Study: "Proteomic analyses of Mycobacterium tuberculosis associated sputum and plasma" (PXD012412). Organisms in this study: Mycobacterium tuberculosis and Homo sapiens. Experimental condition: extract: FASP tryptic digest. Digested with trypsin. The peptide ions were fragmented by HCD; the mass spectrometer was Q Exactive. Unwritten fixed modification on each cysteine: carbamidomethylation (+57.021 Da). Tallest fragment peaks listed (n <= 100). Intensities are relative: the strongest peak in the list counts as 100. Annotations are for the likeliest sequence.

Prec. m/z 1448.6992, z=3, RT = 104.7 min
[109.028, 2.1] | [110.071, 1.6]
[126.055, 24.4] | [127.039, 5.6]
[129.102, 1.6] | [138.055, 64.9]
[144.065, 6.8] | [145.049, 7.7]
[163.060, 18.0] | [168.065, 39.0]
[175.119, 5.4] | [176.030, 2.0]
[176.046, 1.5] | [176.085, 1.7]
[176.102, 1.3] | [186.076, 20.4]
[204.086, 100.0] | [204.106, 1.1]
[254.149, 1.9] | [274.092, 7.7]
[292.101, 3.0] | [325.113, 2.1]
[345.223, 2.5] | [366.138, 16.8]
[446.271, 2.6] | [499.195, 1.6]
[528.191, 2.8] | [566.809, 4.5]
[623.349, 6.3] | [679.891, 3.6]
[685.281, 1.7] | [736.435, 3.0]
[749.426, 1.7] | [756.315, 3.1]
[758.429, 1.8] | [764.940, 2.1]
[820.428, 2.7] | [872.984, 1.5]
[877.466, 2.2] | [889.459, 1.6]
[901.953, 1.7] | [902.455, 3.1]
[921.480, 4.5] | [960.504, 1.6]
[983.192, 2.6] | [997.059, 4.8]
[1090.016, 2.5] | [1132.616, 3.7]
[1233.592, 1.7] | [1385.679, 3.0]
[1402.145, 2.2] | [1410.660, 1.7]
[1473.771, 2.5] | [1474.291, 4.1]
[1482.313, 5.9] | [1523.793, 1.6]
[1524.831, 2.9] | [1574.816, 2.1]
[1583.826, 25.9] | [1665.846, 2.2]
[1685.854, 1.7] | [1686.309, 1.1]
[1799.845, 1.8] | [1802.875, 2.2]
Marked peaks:
110.071,imm(H)
138.055,oxonium HexNAc fragment
144.065,oxonium HexNAc fragment
168.065,oxonium HexNAc-2H2O
175.119,y1
186.076,oxonium HexNAc-H2O
204.086,oxonium HexNAc
345.223,y3
366.138,oxonium HexHexNAc
446.271,y4
528.191,oxonium Hex2HexNAc
566.809,b10(2+)
623.349,b11(2+)
679.891,b12(2+)
736.435,b13(2+)
758.429,b7-17
764.940,b14(2+)
820.428,y7
872.984,b16(2+)
921.480,y8
1132.616,b10
1482.313,Y0(2+)
1583.826,Y1(2+)
Top candidate: LSLHRPALEDLLLGSEANLTCTLTGLR, glycosylated (about 1378 Da of glycan, composition uncertain), taking the precursor as the M+2 isotope peak
ID confidence: probable, 90%
Other candidates: none found
Precursor neutral mass: 4343.076 Da